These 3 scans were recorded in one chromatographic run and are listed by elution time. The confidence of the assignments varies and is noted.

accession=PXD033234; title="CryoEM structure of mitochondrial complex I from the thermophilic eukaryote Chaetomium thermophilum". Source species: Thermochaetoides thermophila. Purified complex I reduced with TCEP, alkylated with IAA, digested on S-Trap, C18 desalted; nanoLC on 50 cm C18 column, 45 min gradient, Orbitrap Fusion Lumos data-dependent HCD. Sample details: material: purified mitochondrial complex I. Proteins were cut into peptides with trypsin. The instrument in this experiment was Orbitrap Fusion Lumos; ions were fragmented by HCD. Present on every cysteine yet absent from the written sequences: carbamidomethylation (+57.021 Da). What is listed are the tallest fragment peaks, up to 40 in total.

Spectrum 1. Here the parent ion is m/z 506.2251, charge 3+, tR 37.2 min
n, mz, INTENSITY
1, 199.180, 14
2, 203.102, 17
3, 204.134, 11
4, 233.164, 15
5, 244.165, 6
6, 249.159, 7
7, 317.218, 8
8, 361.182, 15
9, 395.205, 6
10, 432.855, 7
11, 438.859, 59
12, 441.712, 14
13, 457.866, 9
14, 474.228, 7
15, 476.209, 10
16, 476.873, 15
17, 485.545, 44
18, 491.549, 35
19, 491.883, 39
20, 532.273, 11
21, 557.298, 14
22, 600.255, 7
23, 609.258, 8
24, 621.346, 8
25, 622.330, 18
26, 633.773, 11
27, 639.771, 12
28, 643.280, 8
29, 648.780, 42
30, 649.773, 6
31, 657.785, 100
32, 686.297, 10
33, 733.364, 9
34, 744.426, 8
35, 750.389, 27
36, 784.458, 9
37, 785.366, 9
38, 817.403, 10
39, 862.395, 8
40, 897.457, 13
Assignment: no confident match

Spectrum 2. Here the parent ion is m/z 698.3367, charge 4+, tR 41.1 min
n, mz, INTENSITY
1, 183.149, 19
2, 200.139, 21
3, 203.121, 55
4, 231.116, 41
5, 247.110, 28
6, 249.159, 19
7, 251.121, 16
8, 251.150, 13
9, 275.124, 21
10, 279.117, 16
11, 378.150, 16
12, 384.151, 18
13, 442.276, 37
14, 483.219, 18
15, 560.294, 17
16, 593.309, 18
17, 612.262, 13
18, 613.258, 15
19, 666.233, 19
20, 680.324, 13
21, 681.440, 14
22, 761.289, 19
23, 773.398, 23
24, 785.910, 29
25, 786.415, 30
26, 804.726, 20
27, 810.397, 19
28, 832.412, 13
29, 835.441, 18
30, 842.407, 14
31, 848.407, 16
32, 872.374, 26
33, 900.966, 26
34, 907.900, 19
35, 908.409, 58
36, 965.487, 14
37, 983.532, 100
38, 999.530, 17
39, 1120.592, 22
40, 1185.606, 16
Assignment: MVM[Oxidation]PGDNVEMVAEIHHPIAMEPGLR picked at isotope +1, 60%; else M[Oxidation]VMPGDNVEMVAEIHHPIAMEPGLR picked at isotope +1, 30%
These differ only in where the modification sits.
Protein match: Elongation factor Tu (CTHT_0065730, G0SGB5)
Marked peaks (best match): 442.276 y4, 773.398 y7 +AME, 983.532 y9 +PI, 1120.592 y10 +H, 785.910 y14++, 835.441 y15++ +V, 900.966 y16++ +M, 965.487 y17++ +E, 804.726 y22+++, 231.116 b2 +MV, 378.150 b3 +M[Oxidation], 761.289 b7, 203.121 a2, 247.110 internal-VM[Oxidation], 251.150 internal-IH, 275.124 internal-HH, 384.151 internal-PGDN, 483.219 internal-PGDNV, 612.262 internal-PGDNVE, 786.415 y14++ isotope

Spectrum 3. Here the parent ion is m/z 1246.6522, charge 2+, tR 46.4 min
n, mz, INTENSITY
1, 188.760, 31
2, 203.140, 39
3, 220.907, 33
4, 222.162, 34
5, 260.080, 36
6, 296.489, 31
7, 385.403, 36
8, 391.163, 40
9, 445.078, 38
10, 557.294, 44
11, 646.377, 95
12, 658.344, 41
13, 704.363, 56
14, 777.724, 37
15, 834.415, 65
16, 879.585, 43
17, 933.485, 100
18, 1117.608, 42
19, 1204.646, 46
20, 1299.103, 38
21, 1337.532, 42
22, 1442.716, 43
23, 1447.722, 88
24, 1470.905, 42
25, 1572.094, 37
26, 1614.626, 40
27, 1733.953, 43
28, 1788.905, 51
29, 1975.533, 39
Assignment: IVTDGAFLQVDQSAITGESLAVEK picked at isotope +1, 90%
Bonds covered: 7 of 23
Protein match: Plasma membrane ATPase (CTHT_0008510, G0S027)
Order not fixed by the main ion series: I1-A6, L8-V10, D11-Q12, A14-I15, T16-E18, S19-K24
Marked peaks: 646.377 y6, 933.485 y9 +TGE, 1117.608 y11 +AI, 1204.646 y12 +S, 1447.722 y14 +DQ, 557.294 b6, 704.363 b7 +F, 658.344 y13-NH3++, 391.163 internal-DGAF